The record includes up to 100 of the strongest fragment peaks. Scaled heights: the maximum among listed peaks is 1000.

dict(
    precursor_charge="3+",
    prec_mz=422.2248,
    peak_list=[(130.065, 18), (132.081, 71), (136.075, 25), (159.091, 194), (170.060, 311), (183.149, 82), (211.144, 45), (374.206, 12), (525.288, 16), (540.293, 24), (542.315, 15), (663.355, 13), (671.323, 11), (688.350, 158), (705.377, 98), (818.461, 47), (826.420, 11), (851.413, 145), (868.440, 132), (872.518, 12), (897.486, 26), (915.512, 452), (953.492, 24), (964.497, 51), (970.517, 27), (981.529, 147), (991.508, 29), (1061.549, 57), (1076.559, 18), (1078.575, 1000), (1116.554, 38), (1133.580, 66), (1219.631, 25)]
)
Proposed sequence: WPIYPRNRY
Assignment confidence: high
Modifications: none
Precursor error: +1.0 ppm
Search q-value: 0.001
From protein: Glioma pathogenesis-related protein 1 (GLIPR1, P48060)
Residues: 225-233
Neutral mass: 1263.653 Da
Fragment annotation: 136.075 Y immonium | 159.091 W immonium | 183.149 internal-PI-CO | 211.144 internal-PI | 374.206 internal-PIY | 688.350 y5-NH3 | 705.377 y5 | 851.413 y6-NH3 | 868.440 y6 | 964.497 y7-NH3 | 981.529 y7 | 1061.549 y8-NH3 | 1078.575 y8

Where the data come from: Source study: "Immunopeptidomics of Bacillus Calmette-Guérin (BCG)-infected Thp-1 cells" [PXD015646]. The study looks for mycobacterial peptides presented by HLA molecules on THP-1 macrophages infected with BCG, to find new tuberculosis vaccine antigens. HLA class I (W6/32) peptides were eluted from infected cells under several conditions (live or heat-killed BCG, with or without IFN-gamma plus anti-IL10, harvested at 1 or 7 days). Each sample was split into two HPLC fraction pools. Which protease was used? None; the peptides were measured undigested. The data come from Orbitrap Fusion Lumos.